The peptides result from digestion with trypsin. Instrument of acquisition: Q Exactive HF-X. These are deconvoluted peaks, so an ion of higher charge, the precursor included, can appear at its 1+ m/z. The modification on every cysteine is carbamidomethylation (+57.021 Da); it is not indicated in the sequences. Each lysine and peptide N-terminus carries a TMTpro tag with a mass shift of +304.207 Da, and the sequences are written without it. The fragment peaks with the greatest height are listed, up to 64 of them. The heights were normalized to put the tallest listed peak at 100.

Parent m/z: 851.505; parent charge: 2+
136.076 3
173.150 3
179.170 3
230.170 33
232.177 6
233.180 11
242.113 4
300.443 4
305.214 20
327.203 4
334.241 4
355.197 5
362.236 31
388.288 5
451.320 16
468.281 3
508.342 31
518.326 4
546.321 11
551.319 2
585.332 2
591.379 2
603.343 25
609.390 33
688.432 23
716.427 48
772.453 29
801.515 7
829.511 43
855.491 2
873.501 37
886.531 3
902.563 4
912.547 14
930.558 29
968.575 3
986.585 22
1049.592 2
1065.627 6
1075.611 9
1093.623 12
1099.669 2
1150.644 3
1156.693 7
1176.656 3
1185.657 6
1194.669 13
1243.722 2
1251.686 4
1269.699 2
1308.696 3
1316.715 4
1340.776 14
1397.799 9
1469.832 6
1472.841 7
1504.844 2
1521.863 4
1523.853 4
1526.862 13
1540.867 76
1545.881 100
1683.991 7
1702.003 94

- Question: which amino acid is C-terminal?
  K (lysine).

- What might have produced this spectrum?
  - GPSGLLTYTGK - 99%

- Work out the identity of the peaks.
  451.320 (y1+ +K); 508.342 (y2+ +G); 609.390 (y3+ +T); 772.453 (y4+ +Y); 873.501 (y5+ +T); 986.585 (y6+ +L); 1099.669 (y7+ +L); 1156.693 (y8+ +G); 1243.722 (y9+ +S); 1340.776 (y10+ +P); 362.236 (b1+ +G); 546.321 (b3+ +PS); 603.343 (b4+ +G); 716.427 (b5+ +L); 829.511 (b6+ +L); 930.558 (b7+ +T); 1093.623 (b8+ +Y); 1194.669 (b9+ +T); 1251.686 (b10+ +G); 591.379 (y3-H2O+); 855.491 (y5-H2O+); 968.575 (y6-H2O+); 585.332 (b4-H2O+); 912.547 (b7-H2O+); 1075.611 (b8-H2O+); 1176.656 (b9-H2O+); 334.241 (a1+); 518.326 (a3+); 688.432 (a5+); 801.515 (a6+); 902.563 (a7+); 1065.627 (a8+); 1702.003 (precursor+); 242.113 (int(PSG)); 355.197 (int(PSGL)); 468.281 (int(PSGLL)); 136.076 (imm. Y); 305.214 (intact tag)

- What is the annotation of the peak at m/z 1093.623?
  Ion b8+ is the peak at m/z 1093.623: the first 8 residues (GPSGLLTY), charge 1+.

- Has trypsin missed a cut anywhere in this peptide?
  None present.

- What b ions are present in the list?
  b1, b3, b4, b5, b6, b7, b8, b9 and b10.